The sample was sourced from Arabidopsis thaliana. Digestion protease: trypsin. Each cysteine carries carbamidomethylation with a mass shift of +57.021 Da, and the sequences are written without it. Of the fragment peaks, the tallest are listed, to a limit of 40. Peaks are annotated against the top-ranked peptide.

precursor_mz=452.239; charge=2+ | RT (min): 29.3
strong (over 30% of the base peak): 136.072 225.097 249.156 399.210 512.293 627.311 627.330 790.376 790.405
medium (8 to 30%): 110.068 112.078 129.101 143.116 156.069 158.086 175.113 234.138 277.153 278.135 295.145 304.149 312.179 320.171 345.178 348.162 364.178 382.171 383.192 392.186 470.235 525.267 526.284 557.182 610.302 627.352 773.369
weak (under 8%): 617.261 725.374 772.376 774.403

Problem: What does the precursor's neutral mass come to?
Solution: Result 902.463 Da; calc: (m/z − 1.00728) × 2.

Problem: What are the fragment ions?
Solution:
- int(SH), 225.097
- a2, 249.156
- b2, 277.153
- y2, 312.179
- b3, 392.186
- y3, 399.210
- y4, 512.293
- y5-NH3, 610.302
- y5, 627.330
- y6-H2O, 772.376
- y6-NH3, 773.369
- y6, 790.376

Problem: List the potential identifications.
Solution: IYDISHR
Probability: 0.99
Next best: none

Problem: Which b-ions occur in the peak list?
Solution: b2 and b3.

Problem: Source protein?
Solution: Cyclase-like protein 1 (CYCLASE1, Q93V74), residues 40 to 46 (other genes whose proteins hold it: 4).